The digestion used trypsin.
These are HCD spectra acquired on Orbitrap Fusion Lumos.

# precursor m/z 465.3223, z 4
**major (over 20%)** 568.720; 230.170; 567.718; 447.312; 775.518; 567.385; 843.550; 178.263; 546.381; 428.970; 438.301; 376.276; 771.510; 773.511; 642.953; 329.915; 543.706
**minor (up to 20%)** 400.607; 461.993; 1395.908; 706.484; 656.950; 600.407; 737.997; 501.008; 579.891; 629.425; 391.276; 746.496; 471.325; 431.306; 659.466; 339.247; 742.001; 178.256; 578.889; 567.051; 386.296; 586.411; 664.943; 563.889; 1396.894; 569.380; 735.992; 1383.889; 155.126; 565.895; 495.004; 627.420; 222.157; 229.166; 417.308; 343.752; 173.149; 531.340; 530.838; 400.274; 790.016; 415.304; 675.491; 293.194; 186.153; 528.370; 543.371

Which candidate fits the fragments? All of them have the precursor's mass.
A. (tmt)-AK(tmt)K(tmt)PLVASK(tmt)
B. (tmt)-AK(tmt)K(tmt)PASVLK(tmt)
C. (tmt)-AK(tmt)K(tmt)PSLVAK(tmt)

Choice C, (tmt)-AK(tmt)K(tmt)PSLVAK(tmt). Match counts for b and y ions: 6 for A, 6 for B and 15 for C.

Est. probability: 99%
Assigned peaks: 230.170: intact tag | 339.247: b3^3+ | 376.276: y1 | 400.607: b5^3+ | 438.301: b6^3+ | 447.312: y2 | 471.325: b7^3+ | 495.004: b8^3+ | 528.370: y3-H2O | 546.381: y3 | 600.407: b5^2+ | 656.950: b6^2+ | 659.466: y4 | 706.484: b7^2+ | 742.001: b8^2+ | 746.496: y5 | 843.550: y6